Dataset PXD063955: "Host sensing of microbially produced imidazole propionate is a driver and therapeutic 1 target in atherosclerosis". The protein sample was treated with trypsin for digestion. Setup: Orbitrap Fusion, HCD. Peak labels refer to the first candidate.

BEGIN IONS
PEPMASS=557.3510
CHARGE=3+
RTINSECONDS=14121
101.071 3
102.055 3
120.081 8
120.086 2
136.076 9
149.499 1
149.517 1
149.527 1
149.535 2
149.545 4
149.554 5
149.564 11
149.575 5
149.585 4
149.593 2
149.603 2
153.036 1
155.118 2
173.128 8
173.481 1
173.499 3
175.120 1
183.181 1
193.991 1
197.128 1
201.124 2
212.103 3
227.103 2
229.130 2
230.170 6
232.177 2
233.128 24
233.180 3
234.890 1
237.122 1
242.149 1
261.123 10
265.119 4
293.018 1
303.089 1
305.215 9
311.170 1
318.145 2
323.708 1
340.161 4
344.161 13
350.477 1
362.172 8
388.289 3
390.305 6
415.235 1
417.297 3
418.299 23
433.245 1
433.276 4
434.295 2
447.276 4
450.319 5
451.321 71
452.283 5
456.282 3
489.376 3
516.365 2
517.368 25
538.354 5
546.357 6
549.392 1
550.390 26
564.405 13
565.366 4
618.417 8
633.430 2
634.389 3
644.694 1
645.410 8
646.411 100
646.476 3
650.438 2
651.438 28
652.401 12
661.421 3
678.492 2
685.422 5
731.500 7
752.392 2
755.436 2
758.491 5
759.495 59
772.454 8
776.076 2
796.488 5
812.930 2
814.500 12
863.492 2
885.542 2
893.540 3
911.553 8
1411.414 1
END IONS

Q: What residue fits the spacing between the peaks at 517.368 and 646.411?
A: The separation is 129.043, consistent with glutamate (E) at residue mass 129.043.

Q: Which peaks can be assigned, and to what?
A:
mz,ion
451.321,y1 +K(+304.21)
550.390,y2 +V
651.438,y3 +T
814.500,y4 +Y
911.553,y5 +P
456.282,y5^2
418.299,b1 +(+304.21)-L
517.368,b2 +V
646.411,b3 +E
759.495,b4 +L
434.295,y1-17
633.430,y3-18
796.488,y4-18
893.540,y5-18
447.276,y5-18^2
390.305,a1
489.376,a2
618.417,a3
731.500,a4
173.128,int(TV-28)
201.124,int(TV)
233.128,int(PY-28)
237.122,int(YT-28)
261.123,int(PY)
265.119,int(YT)
344.161,int(PYT-18)
362.172,int(PYT)
102.055,imm E
136.076,imm Y
305.215,cleaved tag

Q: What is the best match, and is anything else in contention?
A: (+304.21)-LVELPYTVK(+304.21)
Estimated probability: 99%
Not ruled out: none in contention

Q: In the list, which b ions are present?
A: b1, b2, b3 and b4.

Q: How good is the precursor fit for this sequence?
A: Theoretical m/z 557.3510; mass error 0.0 ppm.

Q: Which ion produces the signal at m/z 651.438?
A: The peak at m/z 651.438 belongs to y3, i.e. the last 3 residues (TVK), charge 1+.